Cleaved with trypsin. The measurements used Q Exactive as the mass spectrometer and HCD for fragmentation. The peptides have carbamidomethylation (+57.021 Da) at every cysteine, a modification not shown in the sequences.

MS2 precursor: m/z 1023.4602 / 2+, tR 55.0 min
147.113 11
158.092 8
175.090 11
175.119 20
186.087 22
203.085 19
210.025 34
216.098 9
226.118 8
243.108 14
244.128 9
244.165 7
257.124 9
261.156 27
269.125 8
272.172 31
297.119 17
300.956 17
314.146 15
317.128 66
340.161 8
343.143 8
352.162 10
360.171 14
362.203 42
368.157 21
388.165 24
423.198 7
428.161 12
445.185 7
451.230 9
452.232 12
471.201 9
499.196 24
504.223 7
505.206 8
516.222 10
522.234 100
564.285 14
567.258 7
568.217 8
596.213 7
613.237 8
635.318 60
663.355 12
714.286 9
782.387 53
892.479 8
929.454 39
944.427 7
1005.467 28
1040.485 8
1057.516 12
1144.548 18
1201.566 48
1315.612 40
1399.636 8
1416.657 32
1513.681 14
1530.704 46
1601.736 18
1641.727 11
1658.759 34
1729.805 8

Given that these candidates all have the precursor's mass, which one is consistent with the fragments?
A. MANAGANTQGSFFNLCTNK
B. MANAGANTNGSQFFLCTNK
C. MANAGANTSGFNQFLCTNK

Which one? B, MANAGANTNGSQFFLCTNK.

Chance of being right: 0.99
Labelled peaks: 147.113 (y_1); 158.092 (internal AN-CO); 175.090 (a_2); 186.087 (internal AN); 203.085 (b_2); 216.098 (internal NT); 243.108 (internal NAG); 244.128 (y_2-NH3); 257.124 (internal ANA); 261.156 (y_2); 314.146 (internal ANAG); 317.128 (b_3); 360.171 (a_4); 362.203 (y_3); 388.165 (b_4); 428.161 (b_5-NH3); 445.185 (b_5); 499.196 (b_6-NH3); 504.223 (y_4-H2O); 505.206 (y_4-NH3); 516.222 (b_6); 522.234 (y_4); 613.237 (b_7-NH3); 635.318 (y_5); 714.286 (b_8-NH3); 782.387 (y_6); 929.454 (y_7); 1040.485 (y_8-NH3); 1057.516 (y_8); 1144.548 (y_9); 1201.566 (y_10); 1315.612 (y_11); 1399.636 (y_12-NH3); 1416.657 (y_12); 1513.681 (y_13-NH3); 1530.704 (y_13); 1601.736 (y_14); 1641.727 (y_15-NH3); 1658.759 (y_15); 1729.805 (y_16)